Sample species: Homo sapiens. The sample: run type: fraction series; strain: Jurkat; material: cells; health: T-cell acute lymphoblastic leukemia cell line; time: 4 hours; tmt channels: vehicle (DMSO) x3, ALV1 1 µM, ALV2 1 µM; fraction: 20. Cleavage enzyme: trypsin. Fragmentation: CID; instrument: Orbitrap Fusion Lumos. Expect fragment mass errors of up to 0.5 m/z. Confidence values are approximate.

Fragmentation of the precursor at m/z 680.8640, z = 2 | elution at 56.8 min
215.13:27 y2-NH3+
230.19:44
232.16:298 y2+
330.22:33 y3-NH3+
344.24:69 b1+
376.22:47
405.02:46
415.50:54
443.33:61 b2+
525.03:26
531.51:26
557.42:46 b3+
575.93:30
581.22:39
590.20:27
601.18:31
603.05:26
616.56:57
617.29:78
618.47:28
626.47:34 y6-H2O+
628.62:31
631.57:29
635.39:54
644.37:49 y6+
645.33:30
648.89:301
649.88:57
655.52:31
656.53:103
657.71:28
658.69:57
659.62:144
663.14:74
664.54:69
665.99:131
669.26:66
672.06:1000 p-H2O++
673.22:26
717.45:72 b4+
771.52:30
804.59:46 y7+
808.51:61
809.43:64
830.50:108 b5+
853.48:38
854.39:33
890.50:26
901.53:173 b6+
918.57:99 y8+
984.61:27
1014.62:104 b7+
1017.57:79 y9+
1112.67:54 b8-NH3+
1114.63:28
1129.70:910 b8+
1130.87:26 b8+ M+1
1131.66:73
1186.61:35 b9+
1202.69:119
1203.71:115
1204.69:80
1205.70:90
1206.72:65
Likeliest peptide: [+229.1629]-NVNC[+57.0215]LALDGR
Reliability: near certain, 99%
Modified residues: a TMT 6/10/11-plex tag on the N-terminus and carbamidomethylation on C4; Cleavages seen: 9 of 9; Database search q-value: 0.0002; Source protein: Quinone oxidoreductase PIG3 (TP53I3, Q53FA7); Residues: 225-234; Organism: Homo sapiens; Measured neutral mass: 1359.713 Da; Order taken from the database: none